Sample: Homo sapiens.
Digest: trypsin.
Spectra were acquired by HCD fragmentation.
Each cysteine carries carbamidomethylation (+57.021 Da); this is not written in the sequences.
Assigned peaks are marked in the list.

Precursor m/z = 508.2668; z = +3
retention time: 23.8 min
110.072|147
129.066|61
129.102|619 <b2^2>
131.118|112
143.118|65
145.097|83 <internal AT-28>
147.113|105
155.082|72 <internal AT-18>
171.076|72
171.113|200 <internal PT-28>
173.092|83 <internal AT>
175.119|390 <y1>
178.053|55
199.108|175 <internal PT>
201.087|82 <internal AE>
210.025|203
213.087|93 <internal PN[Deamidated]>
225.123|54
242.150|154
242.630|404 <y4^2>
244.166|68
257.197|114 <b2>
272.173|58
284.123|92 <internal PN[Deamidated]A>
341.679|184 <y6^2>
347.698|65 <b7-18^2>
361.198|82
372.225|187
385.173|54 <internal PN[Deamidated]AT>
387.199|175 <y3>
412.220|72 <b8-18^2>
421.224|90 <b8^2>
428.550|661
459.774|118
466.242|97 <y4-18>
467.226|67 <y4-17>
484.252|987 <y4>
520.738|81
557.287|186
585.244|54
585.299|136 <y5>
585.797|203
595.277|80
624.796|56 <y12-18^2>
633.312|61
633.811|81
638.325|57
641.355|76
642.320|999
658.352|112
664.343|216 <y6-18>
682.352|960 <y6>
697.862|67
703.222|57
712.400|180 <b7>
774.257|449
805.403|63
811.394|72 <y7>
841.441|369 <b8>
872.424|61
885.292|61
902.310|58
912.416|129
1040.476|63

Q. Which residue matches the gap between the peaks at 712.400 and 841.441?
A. Spacing 129.041 -> glutamate (E), residue mass 129.043.

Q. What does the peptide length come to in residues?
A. The peptide is 14 residues long.

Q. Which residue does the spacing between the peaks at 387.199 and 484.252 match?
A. The gap amounts to 97.053; the matching residue is proline (P) at residue mass 97.053.

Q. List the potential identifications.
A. KKPN[Deamidated]ATAEPTPPDR
ID confidence: high
Alternatives: none

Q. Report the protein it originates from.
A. C-type mannose receptor 2 (MRC2, Q9UBG0), residues 361 to 374.